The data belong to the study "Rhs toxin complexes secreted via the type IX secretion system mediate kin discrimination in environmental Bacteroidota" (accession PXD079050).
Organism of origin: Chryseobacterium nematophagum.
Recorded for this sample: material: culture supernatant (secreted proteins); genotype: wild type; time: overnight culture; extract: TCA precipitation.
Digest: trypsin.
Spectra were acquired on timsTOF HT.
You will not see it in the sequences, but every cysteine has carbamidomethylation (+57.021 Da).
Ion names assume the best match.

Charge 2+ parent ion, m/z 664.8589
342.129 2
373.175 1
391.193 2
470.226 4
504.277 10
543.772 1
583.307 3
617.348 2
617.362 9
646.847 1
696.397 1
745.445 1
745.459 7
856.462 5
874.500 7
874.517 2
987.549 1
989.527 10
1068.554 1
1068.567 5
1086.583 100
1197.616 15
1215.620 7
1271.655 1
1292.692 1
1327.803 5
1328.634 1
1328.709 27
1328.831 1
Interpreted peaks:
mz,ion
1086.583,y(9)
1328.709,prec
1197.616,y(10)-H2O
504.277,y(4)
989.527,y(8)
617.362,y(5)
1215.620,y(10)
874.500,y(7)
745.459,y(6)
1068.567,y(9)-H2O
470.226,internal-PDEK
583.307,internal-PDEKI
342.129,internal-EPD
391.193,y(3)
373.175,internal-DEK
696.397,internal-PDEKII
Best match: IEPDEKIITDR [99%]
Mods: none; Elemental formula: C57H97N15O21; Monoisotopic mass: 1327.6983 Da; Mass error: +3.7 ppm; Cleavages seen: 8 of 10; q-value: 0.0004; Protein: T9SS C-terminal target domain-containing protein (D1632_00665, A0A3M7LE75); Position in protein: 1085-1095; Species: Chryseobacterium nematophagum; Neutral mass: 1327.703 Da; Cleavage: one end was not made by the enzyme